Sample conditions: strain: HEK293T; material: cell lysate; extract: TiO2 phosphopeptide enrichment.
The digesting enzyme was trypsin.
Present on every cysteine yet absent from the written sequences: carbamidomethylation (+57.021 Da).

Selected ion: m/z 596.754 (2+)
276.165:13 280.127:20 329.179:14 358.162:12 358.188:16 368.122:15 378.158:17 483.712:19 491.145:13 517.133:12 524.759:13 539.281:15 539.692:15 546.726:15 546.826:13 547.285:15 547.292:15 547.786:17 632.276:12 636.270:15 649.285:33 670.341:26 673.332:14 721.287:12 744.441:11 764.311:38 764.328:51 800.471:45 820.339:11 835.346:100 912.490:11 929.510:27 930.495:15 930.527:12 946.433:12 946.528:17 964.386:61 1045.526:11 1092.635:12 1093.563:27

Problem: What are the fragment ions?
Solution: y2 (276.165) | y5 (649.285) | y6 (764.311) | y7 (835.346) | y8 (964.386) | b3 (358.162)

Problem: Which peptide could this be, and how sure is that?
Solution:
1) DLEADEEDTR [99%]